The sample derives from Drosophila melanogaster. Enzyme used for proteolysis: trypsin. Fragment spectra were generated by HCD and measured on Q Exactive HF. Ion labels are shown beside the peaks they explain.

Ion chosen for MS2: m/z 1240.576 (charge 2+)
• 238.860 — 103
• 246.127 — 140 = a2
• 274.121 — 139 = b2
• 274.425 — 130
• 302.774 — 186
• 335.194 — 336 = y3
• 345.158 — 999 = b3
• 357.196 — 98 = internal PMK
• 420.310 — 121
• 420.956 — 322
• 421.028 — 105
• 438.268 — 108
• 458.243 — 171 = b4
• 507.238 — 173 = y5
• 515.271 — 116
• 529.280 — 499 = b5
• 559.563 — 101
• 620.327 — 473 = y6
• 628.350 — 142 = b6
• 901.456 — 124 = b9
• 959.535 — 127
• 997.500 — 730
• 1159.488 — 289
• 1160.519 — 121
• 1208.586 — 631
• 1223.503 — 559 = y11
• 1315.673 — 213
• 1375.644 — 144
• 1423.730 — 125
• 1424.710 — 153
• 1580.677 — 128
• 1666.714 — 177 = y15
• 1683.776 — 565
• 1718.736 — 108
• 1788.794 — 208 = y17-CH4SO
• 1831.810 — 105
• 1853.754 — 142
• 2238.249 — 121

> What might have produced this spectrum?
1) C(+57.02)LALAVADSPMKPDEM(+15.99)DLGDSTK [confident, 98%]

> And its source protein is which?
Calcium-transporting ATPase sarcoplasmic/endoplasmic reticulum type (SERCA, P22700), residues 561 to 583.

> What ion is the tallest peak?
m/z 345.158: b3, the first 3 residues (CLA), charge 1+.